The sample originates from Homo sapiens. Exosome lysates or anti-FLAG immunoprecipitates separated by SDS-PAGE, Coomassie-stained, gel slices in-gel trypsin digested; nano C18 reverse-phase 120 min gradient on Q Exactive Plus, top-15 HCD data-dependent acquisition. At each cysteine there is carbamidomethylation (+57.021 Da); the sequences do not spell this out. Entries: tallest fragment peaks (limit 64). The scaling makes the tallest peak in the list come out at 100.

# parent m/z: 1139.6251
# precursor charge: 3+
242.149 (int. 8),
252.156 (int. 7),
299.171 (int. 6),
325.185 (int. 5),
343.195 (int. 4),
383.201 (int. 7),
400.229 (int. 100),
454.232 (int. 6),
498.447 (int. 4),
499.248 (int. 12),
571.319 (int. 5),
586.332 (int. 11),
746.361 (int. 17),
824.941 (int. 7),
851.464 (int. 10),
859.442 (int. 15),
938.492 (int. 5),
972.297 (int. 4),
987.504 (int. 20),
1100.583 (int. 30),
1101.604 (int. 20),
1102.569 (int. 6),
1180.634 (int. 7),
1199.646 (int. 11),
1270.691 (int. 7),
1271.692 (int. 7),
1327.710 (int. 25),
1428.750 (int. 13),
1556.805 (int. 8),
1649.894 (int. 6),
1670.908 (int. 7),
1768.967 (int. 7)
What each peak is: 400.229 y4+, 586.332 y6+, 746.361 y7+, 859.442 y8+, 987.504 y9+, 1100.583 y10+, 1199.646 y11+, 1270.691 y12+, 1327.710 y13+, 1428.750 y14+, 1556.805 y15+, 1768.967 y17+, 299.171 b3+, 499.248 b5+, 851.464 b9+, 938.492 b10+, 383.201 y4-NH3+, 242.149 internal LQ, 325.185 internal VPGA, 343.195 internal LQT, 1101.604 y10+ iso1, 1271.692 y12+ iso1
Potential peptides:
* LGQEAPAALSELLQQVVLQTGAVLQLCSVPGAR	confident, 99%
Elemental formula: C149H254N42O47S | Theoretical neutral mass: 3415.8497 Da | Explained intensity: 85% | Bond coverage: 16 of 32 | Source protein: Unhealthy ribosome biogenesis protein 2 homolog (URB2, Q14146) | Protein positions: 1076-1108 | Order taken from the database: L1-Q3, E4-A5, P6-L9, E11-V16, V17-L18, S28-V29, P30-R33